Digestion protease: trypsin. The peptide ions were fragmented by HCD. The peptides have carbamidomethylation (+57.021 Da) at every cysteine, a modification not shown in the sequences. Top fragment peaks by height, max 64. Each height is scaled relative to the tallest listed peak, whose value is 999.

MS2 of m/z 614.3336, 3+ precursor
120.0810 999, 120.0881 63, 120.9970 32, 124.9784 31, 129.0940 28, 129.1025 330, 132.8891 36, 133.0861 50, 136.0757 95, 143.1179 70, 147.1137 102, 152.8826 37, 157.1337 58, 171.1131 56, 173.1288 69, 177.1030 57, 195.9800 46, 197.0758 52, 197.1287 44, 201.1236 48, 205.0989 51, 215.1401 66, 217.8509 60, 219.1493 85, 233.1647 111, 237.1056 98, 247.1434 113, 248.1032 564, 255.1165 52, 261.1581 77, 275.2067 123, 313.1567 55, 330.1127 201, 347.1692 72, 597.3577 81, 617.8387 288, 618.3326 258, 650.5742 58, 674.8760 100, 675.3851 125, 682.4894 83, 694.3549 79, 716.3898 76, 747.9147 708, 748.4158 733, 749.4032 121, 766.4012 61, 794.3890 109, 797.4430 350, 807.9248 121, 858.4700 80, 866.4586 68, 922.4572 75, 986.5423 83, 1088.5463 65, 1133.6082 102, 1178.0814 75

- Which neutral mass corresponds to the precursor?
  That works out to 1839.979 Da: (m/z − 1.00728) × 3.

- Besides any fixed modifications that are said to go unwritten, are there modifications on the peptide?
  Yes. Modification(s): carbamylation on the N-terminus.

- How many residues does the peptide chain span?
  Number of residues: 15.

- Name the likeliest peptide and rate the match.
  [+43.0058]-GFVFITFKEEEPVKK
Confidence: 0.99

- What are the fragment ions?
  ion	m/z
imm(F)	120.0810
y1-H2O	129.1025
y1	147.1137
PV internal	197.1287
IT internal	215.1401
FV-CO internal	219.1493
FI-CO internal	233.1647
FV internal	247.1434
b2	248.1032
FI internal	261.1581
y2	275.2067
b3	347.1692
y10²⁺	617.8387
y12²⁺	747.9147
y12²⁺+i	748.4158
y13²⁺	797.4430
y7	858.4700
y8	986.5423
y9	1133.6082